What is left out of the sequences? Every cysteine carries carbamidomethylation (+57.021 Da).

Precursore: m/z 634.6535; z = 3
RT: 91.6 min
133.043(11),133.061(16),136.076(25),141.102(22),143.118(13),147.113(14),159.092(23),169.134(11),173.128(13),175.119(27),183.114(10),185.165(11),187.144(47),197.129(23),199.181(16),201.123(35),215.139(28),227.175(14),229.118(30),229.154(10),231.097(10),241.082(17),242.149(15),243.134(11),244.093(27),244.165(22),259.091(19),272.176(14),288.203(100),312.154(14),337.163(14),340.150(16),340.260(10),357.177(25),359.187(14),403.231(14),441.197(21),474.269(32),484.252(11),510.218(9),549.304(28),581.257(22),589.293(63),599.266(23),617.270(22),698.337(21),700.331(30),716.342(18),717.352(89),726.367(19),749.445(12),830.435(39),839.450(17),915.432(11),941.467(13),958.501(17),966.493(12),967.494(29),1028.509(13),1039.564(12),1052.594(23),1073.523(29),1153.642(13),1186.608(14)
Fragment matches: 288.203 y2 | 717.352 y6 | 589.293 y5 | 830.435 y7 | 201.123 internal VT | 474.269 y4 | 229.118 internal EV | 700.331 y6-NH3 | 1073.523 y9 | 175.119 y1 | 244.093 internal DQ | 357.177 internal LDQ | 599.266 b6-H2O | 617.270 b6 | 441.197 b4-H2O | 698.337 b7-H2O | 259.091 b2 | 716.342 b7 | 241.082 b2-H2O | 958.501 y8 | 340.150 b3-H2O | 242.149 internal QL | 1186.608 y10 | 403.231 y3 | 173.128 internal VT-CO | 941.467 y8-NH3 | 231.097 a2 | 183.114 internal VT-H2O
Peptide call: EEVTSAVLDQLQDADLR
Conf.: high
Formula: C79H132N22O32
Calculated mass: 1900.9378 Da
Precursor error: +0.5 ppm
Intensity explained: 56%
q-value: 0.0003
Protein match: Uncharacterized protein (GL50803_0034094, A8B480)
Position in protein: 66-82
Species: Giardia intestinalis
Precursor neutral mass: 1900.939 Da
Order not shown by the fragments: V3-A6

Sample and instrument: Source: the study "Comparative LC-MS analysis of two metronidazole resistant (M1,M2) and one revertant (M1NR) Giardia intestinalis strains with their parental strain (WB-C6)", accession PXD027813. The biological material was derived from Giardia lamblia ATCC 50803. Enzymatic digestion was performed using trypsin. Instrument used: Q Exactive Plus. Fragmentation used: HCD.